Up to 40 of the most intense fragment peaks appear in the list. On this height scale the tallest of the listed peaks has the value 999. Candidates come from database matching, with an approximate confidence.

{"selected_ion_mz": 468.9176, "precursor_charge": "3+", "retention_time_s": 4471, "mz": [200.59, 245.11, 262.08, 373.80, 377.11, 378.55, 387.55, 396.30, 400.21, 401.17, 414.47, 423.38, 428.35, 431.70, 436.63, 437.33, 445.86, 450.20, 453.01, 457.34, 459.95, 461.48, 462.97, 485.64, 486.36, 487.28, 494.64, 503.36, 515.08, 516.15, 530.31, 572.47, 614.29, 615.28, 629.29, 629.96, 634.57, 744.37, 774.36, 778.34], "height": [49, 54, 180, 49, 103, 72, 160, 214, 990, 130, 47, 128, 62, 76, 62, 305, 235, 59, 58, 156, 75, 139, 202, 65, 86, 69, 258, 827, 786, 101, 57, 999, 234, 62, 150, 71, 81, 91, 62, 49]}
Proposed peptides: {"FNDGK(tmt)VDPAGR": 0.99}
Modified residues: a TMT 6/10/11-plex tag on K5 | Theoretical neutral mass: 1403.7360 Da | Precursor mass error: -3.6 ppm | Matched intensity: 70% | Cleavages seen: 7 of 10 | Protein: Regucalcin (Rgn, Q03336) | Residues: 102-112 | Taxon: Rattus norvegicus | Residues whose order the peaks leave open: P8-R11
Annotated peaks: y4(2+) at 200.59 | b2-NH3 at 245.11 | b2 at 262.08 | b3 at 377.11 | b5(2+) at 396.30 | y4 at 400.21 | y4 M+1 at 401.17 | b6(2+) at 445.86 | prec-H2O(3+) at 462.97 | y7(2+) at 486.36 | b7(2+) at 503.36 | y8(2+) or y5 at 515.08 | y9(2+) at 572.47 | y6 at 614.29 | y6 M+1 at 615.28 | y10(2+) at 629.29 | b5-NH3 at 774.36

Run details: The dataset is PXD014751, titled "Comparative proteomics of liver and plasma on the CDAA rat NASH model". Source organism: Rattus norvegicus. Experimental condition: strain: Han Wistar (RjHan:WI); time: 12 weeks on diet; diet: CDAA and CSAA animals mixed in one TMT plex. The enzyme used for digestion was trypsin. Fragmentation by CID; spectra measured on Orbitrap Fusion Lumos. Fragments were measured at unit resolution, so match them within 0.5 m/z.